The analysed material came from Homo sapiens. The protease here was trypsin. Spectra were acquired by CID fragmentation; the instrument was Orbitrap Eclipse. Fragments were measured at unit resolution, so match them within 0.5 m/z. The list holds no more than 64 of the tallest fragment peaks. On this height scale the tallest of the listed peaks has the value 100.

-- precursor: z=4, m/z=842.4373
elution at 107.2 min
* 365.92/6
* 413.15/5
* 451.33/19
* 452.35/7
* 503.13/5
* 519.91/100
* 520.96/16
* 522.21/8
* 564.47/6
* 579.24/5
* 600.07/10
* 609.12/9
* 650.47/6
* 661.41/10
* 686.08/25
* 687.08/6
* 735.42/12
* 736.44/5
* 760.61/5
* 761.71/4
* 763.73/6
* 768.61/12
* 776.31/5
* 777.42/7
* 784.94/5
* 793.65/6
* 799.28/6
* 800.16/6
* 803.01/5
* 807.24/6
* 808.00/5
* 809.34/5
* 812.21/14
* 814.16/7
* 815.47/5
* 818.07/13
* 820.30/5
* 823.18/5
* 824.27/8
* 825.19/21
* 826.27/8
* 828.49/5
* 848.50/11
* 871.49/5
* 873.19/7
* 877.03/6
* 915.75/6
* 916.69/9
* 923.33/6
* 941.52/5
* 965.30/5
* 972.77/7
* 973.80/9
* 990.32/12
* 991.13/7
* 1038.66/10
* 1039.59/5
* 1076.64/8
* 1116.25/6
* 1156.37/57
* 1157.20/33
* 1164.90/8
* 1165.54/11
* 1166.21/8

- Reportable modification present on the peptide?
  The answer is yes: a TMTpro tag on the N-terminus, phosphorylation on S22 and a TMTpro tag on K25.

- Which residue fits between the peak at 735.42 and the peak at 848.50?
  Gap of 113.08 observed, consistent with residue mass 113.08 for leucine or isoleucine (L/I).

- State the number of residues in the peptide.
  The peptide is 25 residues long.

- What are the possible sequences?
  - (+304.21)-SDVEIPATVTAFSFEDDTVPLS(+79.97)PLK(+304.21): very strong, 98%

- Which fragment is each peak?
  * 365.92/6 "y4-H3PO4++"
* 413.15/5 "unassigned"
* 451.33/19 "y1"
* 452.35/7 "y1 iso1"
* 503.13/5 "unassigned"
* 519.91/100 "y6++"
* 520.96/16 "unassigned"
* 522.21/8 "unassigned"
* 564.47/6 "y2"
* 579.24/5 "unassigned"
* 600.07/10 "unassigned"
* 609.12/9 "unassigned"
* 650.47/6 "unassigned"
* 661.41/10 "y3"
* 686.08/25 "unassigned"
* 687.08/6 "unassigned"
* 735.42/12 "b4"
* 736.44/5 "b4 iso1"
* 760.61/5 "unassigned"
* 761.71/4 "unassigned"
* 763.73/6 "unassigned"
* 768.61/12 "b12++"
* 776.31/5 "unassigned"
* 777.42/7 "unassigned"
* 784.94/5 "unassigned"
* 793.65/6 "unassigned"
* 799.28/6 "unassigned"
* 800.16/6 "unassigned"
* 803.01/5 "unassigned"
* 807.24/6 "unassigned"
* 808.00/5 "unassigned"
* 809.34/5 "unassigned"
* 812.21/14 "b13++"
* 814.16/7 "unassigned"
* 815.47/5 "unassigned"
* 818.07/13 "p-H3PO4++++"
* 820.30/5 "unassigned"
* 823.18/5 "unassigned"
* 824.27/8 "y12-H3PO4++"
* 825.19/21 "unassigned"
* 826.27/8 "unassigned"
* 828.49/5 "y4"
* 848.50/11 "b5"
* 871.49/5 "unassigned"
* 873.19/7 "unassigned"
* 877.03/6 "unassigned"
* 915.75/6 "unassigned"
* 916.69/9 "y13++"
* 923.33/6 "unassigned"
* 941.52/5 "unassigned"
* 965.30/5 "unassigned"
* 972.77/7 "unassigned"
* 973.80/9 "unassigned"
* 990.32/12 "y14++"
* 991.13/7 "unassigned"
* 1038.66/10 "y6"
* 1039.59/5 "y6 iso1"
* 1076.64/8 "unassigned"
* 1116.25/6 "unassigned"
* 1156.37/57 "b19-H2O++"
* 1157.20/33 "unassigned"
* 1164.90/8 "unassigned"
* 1165.54/11 "b19++"
* 1166.21/8 "unassigned"

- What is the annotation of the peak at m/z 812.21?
  The ion observed at m/z 812.21 is b13++. It represents the first 13 residues (SDVEIPATVTAFS), charge 2+.